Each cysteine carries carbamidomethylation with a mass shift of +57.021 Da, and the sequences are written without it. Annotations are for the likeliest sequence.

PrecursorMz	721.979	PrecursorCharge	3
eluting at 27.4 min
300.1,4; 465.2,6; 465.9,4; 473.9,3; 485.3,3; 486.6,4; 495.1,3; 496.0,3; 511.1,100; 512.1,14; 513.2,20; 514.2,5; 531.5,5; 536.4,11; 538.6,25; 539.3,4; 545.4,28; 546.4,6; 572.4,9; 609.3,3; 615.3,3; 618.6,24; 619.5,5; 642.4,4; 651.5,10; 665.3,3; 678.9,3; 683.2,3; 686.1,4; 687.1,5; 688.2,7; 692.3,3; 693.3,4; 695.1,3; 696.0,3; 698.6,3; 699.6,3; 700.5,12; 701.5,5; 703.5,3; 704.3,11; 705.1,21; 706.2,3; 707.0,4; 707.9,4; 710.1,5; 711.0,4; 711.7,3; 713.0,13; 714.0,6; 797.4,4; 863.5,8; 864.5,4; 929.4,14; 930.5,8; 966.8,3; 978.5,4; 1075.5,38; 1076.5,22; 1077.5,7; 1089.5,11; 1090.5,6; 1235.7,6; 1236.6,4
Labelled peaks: {"y3": 485.3, "b4": 513.2, "b4+i": 514.2, "b9-H2O^2": 536.4, "y8^2": 538.6, "b9^2": 545.4, "y4": 572.4, "y9^2": 618.6, "b5": 642.4, "b11^2": 651.5, "y5": 700.5, "y5+i": 701.5, "y6": 863.5, "y6+i": 864.5, "b8": 929.4, "b8+i": 930.5, "y7": 978.5, "y8": 1075.5, "y8+i": 1076.5, "b9": 1089.5, "b9+i": 1090.5, "y9": 1235.7, "y9+i": 1236.6}
Peptide: SKCHESTVCPDYQSYFR
Est. probability: 0.99
Modified residues: only the fixed ones; Chemical formula: C92H134N26O31S2; Calculated monoisotopic mass: 2162.9150 Da; Matched intensity: 48%; Bonds covered: 9 of 16; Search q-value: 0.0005; Protein: Keratin, type I cuticular Ha7 (KRT37, O76014); Organism: Homo sapiens; Neutral mass: 2162.915 Da

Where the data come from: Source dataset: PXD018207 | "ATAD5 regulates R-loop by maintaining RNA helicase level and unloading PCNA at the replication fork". The analysed material came from Homo sapiens. Recorded for this sample: strain: HEK293T; material: nuclear extract; extract: Strep-Tactin pull-down. Proteolytic enzyme: trypsin. Mass spectrometer: Orbitrap Fusion Lumos. Fragmentation method: CID. Expect fragment mass errors of up to 0.5 m/z.